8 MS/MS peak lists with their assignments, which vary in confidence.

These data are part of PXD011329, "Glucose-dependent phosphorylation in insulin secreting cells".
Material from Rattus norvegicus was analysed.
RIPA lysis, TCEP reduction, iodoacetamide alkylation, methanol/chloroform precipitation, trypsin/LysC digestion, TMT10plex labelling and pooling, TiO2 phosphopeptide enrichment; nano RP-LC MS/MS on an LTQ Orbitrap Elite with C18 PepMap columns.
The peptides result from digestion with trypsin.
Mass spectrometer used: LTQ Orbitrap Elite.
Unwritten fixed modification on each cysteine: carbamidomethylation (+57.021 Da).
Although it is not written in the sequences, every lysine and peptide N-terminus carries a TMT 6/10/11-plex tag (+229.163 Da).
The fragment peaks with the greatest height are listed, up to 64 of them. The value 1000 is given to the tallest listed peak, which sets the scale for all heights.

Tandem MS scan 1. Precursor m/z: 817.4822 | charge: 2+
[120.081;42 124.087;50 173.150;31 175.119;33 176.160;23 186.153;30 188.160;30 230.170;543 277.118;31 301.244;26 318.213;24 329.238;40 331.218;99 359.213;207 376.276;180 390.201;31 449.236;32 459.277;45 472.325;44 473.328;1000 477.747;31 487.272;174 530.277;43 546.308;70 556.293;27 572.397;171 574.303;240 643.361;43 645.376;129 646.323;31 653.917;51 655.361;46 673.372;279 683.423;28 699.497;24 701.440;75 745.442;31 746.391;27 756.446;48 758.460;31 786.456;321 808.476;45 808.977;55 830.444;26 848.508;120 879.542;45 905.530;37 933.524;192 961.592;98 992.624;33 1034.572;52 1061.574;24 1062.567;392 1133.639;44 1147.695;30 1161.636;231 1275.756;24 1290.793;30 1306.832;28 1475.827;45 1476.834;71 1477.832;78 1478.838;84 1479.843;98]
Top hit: EQSVLFEVPK - very strong, 99%
Elemental formula: C70[13C]8H126N14[15N]2O21
Peaks accounted for:
- immonium F, 120.081
- tag ion, 230.170
- internal-FE, 277.118
- a1, 331.218
- b1, 359.213
- y1, 376.276
- internal-LFE, 390.201
- a2, 459.277
- y2, 473.328
- b2, 487.272
- a3, 546.308
- b3-H2O, 556.293
- y3, 572.397
- b3, 574.303
- a4, 645.376
- b4-H2O, 655.361
- b4, 673.372
- y4-H2O, 683.423
- y4, 701.440
- a5, 758.460
- b5, 786.456
- precursor-H2O++, 808.476
- precursor-NH3++, 808.977
- y5, 848.508
- a6, 905.530
- b6, 933.524
- y6, 961.592
- a7, 1034.572
- b7, 1062.567
- a8, 1133.639
- y8, 1147.695
- b8, 1161.636
- y9, 1275.756

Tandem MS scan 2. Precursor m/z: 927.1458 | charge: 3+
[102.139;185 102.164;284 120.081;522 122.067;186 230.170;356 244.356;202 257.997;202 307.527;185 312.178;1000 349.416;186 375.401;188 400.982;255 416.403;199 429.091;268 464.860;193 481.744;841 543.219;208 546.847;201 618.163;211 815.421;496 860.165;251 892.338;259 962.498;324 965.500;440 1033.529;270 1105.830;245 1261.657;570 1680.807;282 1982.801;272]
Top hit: EVNENFAIDLIAQQPVNEVDHR - weak, 60%; or none of these - weak, 40%
Peaks accounted for:
- immonium F, 120.081
- tag ion, 230.170
- y2, 312.178
- b5, 815.421
- b7, 1033.529

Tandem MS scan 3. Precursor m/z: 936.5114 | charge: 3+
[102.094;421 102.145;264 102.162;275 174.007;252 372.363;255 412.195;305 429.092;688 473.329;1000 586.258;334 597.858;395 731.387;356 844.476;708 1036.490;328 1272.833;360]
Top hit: EAETALPIEMDLAPPEDVALPK - weak, 60%; or none of these - weak, 40%
Peaks accounted for:
- y2, 473.329
- internal-PIEMD, 586.258
- y9++, 597.858
- b5, 731.387
- b6, 844.476

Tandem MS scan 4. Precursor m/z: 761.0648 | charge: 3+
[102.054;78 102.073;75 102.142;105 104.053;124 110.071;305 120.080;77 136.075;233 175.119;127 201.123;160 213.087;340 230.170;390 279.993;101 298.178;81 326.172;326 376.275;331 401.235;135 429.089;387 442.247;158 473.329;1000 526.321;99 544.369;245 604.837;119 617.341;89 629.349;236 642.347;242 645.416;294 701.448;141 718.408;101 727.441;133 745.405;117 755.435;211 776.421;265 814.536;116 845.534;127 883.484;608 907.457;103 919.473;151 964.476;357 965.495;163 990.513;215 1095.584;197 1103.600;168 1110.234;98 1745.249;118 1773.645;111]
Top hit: LGNDFMGLTLASSQAVSNAR - very strong, 99%
Elemental formula: C94[13C]4H162N27[15N]O32S
Peaks accounted for:
- immonium M, 104.053
- immonium F, 120.080
- y1, 175.119
- y6, 617.341
- b4, 629.349
- y7, 745.405
- b5, 776.421
- b6, 907.457
- y9, 919.473
- b7, 964.476
- y10, 990.513
- y11, 1103.600

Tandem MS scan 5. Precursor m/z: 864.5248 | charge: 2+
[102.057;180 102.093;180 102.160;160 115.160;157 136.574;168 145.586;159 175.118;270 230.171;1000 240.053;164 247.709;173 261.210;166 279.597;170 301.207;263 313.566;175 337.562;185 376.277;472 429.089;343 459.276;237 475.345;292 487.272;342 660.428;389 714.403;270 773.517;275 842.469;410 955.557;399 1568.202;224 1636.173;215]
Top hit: AGELNQLLNAVK - very strong, 99%
Elemental formula: C71[13C]8H136N18[15N]2O22
Peaks accounted for:
- tag ion, 230.171
- b1, 301.207
- y1, 376.277
- a3, 459.276
- y2, 475.345
- b3, 487.272
- y4, 660.428
- b5, 714.403
- y5, 773.517
- b6, 842.469
- b7, 955.557

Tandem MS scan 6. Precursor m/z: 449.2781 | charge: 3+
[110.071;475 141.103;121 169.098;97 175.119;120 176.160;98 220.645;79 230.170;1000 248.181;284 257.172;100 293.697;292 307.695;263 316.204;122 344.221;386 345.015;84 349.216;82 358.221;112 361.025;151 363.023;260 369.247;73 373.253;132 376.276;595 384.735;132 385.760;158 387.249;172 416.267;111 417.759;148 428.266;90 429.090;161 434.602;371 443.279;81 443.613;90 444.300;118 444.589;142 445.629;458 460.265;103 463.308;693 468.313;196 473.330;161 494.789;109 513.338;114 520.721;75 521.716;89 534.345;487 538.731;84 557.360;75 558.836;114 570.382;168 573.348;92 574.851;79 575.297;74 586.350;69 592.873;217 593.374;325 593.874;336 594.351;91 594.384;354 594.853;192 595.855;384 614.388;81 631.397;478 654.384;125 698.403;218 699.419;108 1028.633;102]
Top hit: RVETPASK - very strong, 99%
Elemental formula: C53[13C]8H106N14[15N]2O17
Peaks accounted for:
- tag ion, 230.170
- b3++, 307.695
- y4++, 316.204
- b4-H2O++, 349.216
- b4++, 358.221
- y1, 376.276
- precursor-H2O+++, 443.279
- precursor-H2O+++ isotope, 443.613
- y2, 463.308
- b2-NH3, 468.313
- y3, 534.345
- b3, 614.388
- y4, 631.397
- b4-NH3, 698.403

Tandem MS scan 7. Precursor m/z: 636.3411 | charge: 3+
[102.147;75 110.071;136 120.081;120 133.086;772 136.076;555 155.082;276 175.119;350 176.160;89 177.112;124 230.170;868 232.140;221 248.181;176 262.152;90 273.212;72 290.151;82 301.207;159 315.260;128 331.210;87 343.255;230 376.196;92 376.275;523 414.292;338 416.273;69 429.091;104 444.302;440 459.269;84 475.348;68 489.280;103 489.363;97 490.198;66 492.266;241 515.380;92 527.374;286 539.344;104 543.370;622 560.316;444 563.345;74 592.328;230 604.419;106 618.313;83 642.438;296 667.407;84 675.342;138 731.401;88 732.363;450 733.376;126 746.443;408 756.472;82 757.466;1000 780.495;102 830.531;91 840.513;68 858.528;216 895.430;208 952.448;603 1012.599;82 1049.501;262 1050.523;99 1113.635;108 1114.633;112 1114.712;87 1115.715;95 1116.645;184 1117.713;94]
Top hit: LTVVDTPGYGDAINSR - very strong, 99%
Elemental formula: C80[13C]4H136N21[15N]O28
Peaks accounted for:
- immonium Y, 136.076
- internal-PG, 155.082
- y1, 175.119
- tag ion, 230.170
- y2, 262.152
- a1, 315.260
- b1, 343.255
- y3, 376.196
- b2, 444.302
- y4, 489.280
- internal-PGYGD, 490.198
- a3, 515.380
- b3, 543.370
- y5, 560.316
- b4, 642.438
- y6, 675.342
- y7, 732.363
- b5, 757.466
- y8, 895.430
- y9, 952.448
- y10, 1049.501

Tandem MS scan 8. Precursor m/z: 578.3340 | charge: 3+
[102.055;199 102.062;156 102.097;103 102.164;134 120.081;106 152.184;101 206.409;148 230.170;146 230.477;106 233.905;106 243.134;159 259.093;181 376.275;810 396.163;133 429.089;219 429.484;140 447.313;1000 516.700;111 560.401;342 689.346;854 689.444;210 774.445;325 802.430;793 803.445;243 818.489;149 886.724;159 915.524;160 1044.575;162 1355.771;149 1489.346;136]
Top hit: EWSGLLEELAK - very strong, 99%
Elemental formula: C74[13C]8H131N15[15N]2O23
Peaks accounted for:
- immonium E, 102.055
- tag ion, 230.170
- internal-LE, 243.134
- internal-EE, 259.093
- y1, 376.275
- y2, 447.313
- y3, 560.401
- b4, 689.346
- y4, 689.444
- a5, 774.445
- b5, 802.430
- y5, 818.489
- b6, 915.524
- b7, 1044.575